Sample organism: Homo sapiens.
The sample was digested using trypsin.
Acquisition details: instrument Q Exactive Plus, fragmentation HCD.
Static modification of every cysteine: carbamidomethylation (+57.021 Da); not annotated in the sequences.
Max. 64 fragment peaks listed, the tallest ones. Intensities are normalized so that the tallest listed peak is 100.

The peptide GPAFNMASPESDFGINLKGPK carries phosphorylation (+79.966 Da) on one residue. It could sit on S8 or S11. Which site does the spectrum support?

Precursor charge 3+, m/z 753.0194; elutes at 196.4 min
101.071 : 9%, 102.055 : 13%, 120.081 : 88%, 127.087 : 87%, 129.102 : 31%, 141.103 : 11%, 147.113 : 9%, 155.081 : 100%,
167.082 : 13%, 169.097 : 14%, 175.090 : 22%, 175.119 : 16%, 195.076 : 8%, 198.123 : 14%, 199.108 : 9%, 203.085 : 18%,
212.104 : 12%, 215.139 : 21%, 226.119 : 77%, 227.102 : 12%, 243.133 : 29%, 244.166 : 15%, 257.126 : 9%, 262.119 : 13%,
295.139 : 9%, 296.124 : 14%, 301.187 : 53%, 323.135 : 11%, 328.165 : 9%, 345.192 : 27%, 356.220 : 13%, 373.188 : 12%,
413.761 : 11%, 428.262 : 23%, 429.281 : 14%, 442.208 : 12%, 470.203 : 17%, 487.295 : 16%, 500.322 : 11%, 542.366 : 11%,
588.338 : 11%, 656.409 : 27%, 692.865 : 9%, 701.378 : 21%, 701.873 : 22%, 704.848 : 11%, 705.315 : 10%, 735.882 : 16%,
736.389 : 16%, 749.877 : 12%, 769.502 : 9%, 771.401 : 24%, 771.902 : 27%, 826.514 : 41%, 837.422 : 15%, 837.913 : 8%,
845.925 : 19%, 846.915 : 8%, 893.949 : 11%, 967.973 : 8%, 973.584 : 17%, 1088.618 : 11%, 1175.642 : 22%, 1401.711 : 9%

Modification site S8, peptide GPAFNMAS[Phospho]PESDFGINLKGPK. Ion(s) y13++ at 701.378 and y11+ at 1175.642: match for S8, no match for S11.

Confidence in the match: very strong
Ions assigned: y1+ at 147.113, y2+ at 244.166, y3+ at 301.187, y4+ at 429.281, y5+ at 542.366, y6+ at 656.409, y8+ at 826.514, y8++ at 413.761, y9+ at 973.584, y9++ at 487.295, y10+ at 1088.618, y11+ at 1175.642, y13++ at 701.378, b2+ at 155.081, b3+ at 226.119, b4+ at 373.188, y1-H2O+ at 129.102, y13-NH3++ at 692.865, y14-H3PO4++ at 735.882, y15-H3PO4++ at 771.401, y17-H3PO4++ at 893.949, b5-NH3+ at 470.203, a2+ at 127.087, a3+ at 198.123, a4+ at 345.192, internal PA-CO at 141.103, internal PA at 169.097, internal MA-CO at 175.090, internal PE-CO at 199.108, internal MA at 203.085, internal PE at 227.102, internal FN at 262.119, imm E at 102.055, imm F at 120.081, y14-H3PO4++ 13C at 736.389, y15-H3PO4++ 13C at 771.902